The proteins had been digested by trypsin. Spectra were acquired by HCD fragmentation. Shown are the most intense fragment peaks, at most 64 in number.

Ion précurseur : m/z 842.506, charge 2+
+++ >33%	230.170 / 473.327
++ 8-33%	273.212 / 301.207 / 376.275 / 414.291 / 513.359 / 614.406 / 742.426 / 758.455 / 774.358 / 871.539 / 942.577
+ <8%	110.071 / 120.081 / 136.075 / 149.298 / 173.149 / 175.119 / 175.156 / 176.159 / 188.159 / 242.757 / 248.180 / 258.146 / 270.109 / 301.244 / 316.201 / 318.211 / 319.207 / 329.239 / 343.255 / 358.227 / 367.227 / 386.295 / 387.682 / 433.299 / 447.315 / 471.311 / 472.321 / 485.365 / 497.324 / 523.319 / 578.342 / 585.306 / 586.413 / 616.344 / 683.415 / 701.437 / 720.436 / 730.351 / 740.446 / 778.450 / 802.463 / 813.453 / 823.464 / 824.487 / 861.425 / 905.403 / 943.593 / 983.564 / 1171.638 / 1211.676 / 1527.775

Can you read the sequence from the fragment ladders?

With m/z 842.506 and charge 2+, the precursor has a neutral mass of 1682.997 Da.

y ladder, starting at 19.018 for water plus a proton, read from the C-terminus:
y1 376.275: +357.257 = K(+229.16)
y2 473.327: +97.052 = P
y 742.426: +269.099 = an unresolved gap
y 813.453: +71.027 = A
y 983.564: +170.111 = a gap, perhaps A + V, or G + L/I
y 1171.638: +188.074 = a gap, perhaps G + M, or S + T
Subtract the last y ion from the whole peptide (MH+): 512.37 = an unresolved gap

b series, read from the N-terminus, beginning at a proton (1.007):
b1 301.207: +300.200 = A with the terminal +229.16
b2 414.291: +113.084 = L/I
b3 513.359: +99.068 = V
b4 614.406: +101.047 = T
b5 701.437: +87.031 = S
b6 758.455: +57.018 = G
b7 871.539: +113.084 = L/I
b8 942.577: +71.038 = A
b 1211.676: +269.099 = an unresolved gap
Taking water and the last b ion from MH+ leaves 454.32 = a gap, perhaps K(+229.16) + P

Partial sequence: (+229.16)-ALVTSGLA<gap 269.099>PK(+229.16). Any L could be I.

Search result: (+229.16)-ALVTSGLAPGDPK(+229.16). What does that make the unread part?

Gap 269.099 -> PGD (269.101)
Total: 1682.997 Da calculated, 1682.997 Da from the precursor.

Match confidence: 0.99
Peak labels:
376.275 → y1+
473.327 → y2+
742.426 → y5+
813.453 → y6+
983.564 → y8+
1171.638 → y10+
301.207 → b1+
414.291 → b2+
513.359 → b3+
614.406 → b4+
701.437 → b5+
758.455 → b6+
871.539 → b7+
942.577 → b8+
1211.676 → b11+
683.415 → b5-H2O+
740.446 → b6-H2O+
273.212 → a1+
386.295 → a2+
485.365 → a3+
586.413 → a4+
270.109 → int PGD
230.170 → cleaved tag